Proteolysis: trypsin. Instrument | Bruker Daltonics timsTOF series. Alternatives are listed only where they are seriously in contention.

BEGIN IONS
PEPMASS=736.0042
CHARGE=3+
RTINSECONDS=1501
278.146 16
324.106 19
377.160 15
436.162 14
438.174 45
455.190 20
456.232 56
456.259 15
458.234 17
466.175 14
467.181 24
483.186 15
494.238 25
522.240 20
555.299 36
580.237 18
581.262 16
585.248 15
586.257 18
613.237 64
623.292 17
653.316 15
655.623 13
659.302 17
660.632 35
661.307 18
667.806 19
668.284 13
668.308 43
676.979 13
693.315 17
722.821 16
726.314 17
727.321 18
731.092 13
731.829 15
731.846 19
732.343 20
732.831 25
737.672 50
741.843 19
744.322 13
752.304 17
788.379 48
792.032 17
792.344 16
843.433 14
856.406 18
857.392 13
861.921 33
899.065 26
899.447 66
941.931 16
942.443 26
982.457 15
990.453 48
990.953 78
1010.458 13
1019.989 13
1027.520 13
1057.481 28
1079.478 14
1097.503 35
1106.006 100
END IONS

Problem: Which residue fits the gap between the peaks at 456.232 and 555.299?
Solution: Delta = 99.067; match: valine (V) (residue mass 99.068).

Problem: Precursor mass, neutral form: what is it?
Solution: (m/z − 1.00728) × 3 = 2204.991 Da.

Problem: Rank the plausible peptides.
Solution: EPPC(cam)FLQC(cam)FQGGMVVHSGR - confident, 99%

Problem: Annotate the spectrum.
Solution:
- 456.232: y4+
- 555.299: y5+
- 899.447: y9+
- 1027.520: y10+
- 667.806: y12++
- 731.829: y13++
- 788.379: y14++
- 861.921: y15++
- 941.931: y16++
- 990.453: y17++
- 659.302: y12-NH3++
- 722.821: y13-H2O++
- 466.175: b4-H2O+
- 613.237: b5-H2O+
- 726.314: b6-H2O+
- 436.162: int. QC(cam)F
- 990.953: y17++ M+1